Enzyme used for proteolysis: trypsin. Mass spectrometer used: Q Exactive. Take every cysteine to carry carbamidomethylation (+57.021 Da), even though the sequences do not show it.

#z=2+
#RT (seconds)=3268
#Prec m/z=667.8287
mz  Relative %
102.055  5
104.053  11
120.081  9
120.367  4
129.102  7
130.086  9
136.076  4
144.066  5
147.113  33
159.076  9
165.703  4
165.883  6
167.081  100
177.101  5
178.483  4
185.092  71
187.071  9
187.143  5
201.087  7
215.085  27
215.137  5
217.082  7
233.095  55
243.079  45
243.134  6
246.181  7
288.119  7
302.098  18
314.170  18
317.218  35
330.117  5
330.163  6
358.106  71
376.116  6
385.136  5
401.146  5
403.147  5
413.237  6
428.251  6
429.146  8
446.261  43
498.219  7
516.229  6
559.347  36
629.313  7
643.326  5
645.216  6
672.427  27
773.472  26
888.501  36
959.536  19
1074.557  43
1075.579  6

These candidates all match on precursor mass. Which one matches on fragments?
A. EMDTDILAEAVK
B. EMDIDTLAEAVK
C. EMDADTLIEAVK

C, namely EMDADTLIEAVK. b and y ions matched: 7 for A, 7 for B and 11 for C.

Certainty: high, 99%
Ion assignments: 147.113 y1, 246.181 y2, 317.218 y3, 446.261 y4, 559.347 y5, 672.427 y6, 773.472 y7, 888.501 y8, 959.536 y9, 1074.557 y10, 376.116 b3, 129.102 y1-H2O, 130.086 y1-NH3, 428.251 y4-H2O, 243.079 b2-H2O, 358.106 b3-H2O, 429.146 b4-H2O, 645.216 b6-H2O, 102.055 a1, 233.095 a2, 159.076 int. DA-CO, 187.071 int. DA, 187.143 int. TL-CO, 201.087 int. EA, 215.137 int. TL, 217.082 int. DT, 243.134 int. IE, 288.119 int. ADT, 302.098 int. DAD, 314.170 int. IEA, 330.163 int. DTL, 403.147 int. DADT, 413.237 int. IEAV, 104.053 imm M